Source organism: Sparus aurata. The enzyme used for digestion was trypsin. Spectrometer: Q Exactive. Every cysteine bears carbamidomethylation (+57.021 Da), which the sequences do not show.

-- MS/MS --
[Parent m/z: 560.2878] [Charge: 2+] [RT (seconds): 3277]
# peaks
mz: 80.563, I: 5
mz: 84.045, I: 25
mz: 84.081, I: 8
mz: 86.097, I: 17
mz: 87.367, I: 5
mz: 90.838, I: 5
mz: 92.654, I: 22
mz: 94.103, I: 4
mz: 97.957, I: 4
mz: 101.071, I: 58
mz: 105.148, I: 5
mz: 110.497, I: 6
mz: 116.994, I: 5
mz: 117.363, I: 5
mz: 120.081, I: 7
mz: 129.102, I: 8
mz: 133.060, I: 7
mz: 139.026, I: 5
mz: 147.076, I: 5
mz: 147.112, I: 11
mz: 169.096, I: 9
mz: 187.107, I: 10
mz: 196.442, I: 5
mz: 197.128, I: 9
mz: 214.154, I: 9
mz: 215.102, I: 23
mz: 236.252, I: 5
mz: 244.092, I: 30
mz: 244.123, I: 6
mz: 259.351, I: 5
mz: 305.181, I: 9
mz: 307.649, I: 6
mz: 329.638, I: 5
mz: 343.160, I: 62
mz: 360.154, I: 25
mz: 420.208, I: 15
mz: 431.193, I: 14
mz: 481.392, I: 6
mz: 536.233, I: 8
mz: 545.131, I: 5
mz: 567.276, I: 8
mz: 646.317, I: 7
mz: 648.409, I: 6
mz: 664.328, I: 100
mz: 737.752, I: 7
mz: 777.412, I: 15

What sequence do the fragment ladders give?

The neutral mass is 1118.561 Da for the 2+ precursor at m/z 560.2878.

With water plus a proton (19.018) as the starting point, the y ladder from the C-terminus reads:
y1 147.112: +128.094 = K
y3 305.181: +158.069 = possibly A + S, or G + T
y4 420.208: +115.027 = D
y5 567.276: +147.068 = F
y6 664.328: +97.052 = P
y7 777.412: +113.084 = L/I
Subtract the last y ion from the whole peptide (MH+): 342.16 = a stretch that the mass alone does not identify

b ladder from the N-terminus, baseline proton = 1.007:
b2 215.102: +214.095 = possibly D + V
b3 343.160: +128.058 = Q

What the steps support is {214.095}QLPFD{158.069}K; they leave the rest open. I and L are not distinguished.

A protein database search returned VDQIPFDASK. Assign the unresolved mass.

214.095 = VD (calculated 214.095)
158.069 = AS (calculated 158.069)
Whole peptide: calculated 1118.561 Da, measured 1118.561.

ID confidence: firm, 99%
Peak annotations:
mz,ion
147.112,y1
305.181,y3
420.208,y4
567.276,y5
664.328,y6
777.412,y7
215.102,b2
343.160,b3
129.102,y1-H2O
646.317,y6-H2O
187.107,a2
244.092,int(DQ)
360.154,int(PFD)
431.193,int(PFDA)
84.045,Imm-Q-NH3
84.081,Imm-K-NH3
86.097,Imm-L/I
101.071,Imm-Q
120.081,Imm-F